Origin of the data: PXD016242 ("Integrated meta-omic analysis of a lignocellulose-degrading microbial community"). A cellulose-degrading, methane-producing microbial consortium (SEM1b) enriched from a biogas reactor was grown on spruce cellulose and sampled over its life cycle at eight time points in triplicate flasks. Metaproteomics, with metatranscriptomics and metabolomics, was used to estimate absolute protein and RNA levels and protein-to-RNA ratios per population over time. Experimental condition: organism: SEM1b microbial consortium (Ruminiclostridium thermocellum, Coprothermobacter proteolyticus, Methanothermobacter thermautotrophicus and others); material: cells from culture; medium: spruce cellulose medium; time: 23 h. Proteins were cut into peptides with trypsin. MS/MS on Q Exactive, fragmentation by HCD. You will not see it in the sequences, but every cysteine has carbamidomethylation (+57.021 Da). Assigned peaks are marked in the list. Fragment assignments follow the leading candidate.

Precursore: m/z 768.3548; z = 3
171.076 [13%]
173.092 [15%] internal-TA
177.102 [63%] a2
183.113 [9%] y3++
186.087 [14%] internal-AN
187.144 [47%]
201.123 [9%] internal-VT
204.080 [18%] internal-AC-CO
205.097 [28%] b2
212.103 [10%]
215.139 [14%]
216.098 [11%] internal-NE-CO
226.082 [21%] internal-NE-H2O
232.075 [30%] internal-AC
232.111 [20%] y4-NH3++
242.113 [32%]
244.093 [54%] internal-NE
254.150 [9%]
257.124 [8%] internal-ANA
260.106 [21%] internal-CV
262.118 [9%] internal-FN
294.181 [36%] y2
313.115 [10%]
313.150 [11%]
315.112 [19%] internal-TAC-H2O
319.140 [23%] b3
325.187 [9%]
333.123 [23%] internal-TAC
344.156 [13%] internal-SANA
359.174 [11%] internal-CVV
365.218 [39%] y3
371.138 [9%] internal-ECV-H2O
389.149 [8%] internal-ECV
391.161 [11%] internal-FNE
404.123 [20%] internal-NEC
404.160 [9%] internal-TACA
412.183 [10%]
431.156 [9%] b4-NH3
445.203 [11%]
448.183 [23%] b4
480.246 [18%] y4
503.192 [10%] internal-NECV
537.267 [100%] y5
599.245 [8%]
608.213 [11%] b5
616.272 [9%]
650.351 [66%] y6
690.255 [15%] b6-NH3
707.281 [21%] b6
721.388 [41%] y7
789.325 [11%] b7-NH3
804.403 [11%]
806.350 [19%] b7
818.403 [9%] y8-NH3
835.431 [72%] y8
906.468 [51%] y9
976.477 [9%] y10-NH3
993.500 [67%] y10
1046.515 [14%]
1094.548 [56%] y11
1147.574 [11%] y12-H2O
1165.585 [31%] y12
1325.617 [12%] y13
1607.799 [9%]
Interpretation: GFNECVVTACATSANAIGDAFK - secure, 99%
Chemical formula: C97H151N27O34S2
Monoisotopic mass: 2302.0358 Da
Precursor mass error: +2.9 ppm
Explained intensity: 84%
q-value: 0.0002
Neutral mass: 2302.043 Da
Residues the ladder does not order: G1-F2, T8-A9, F21-K22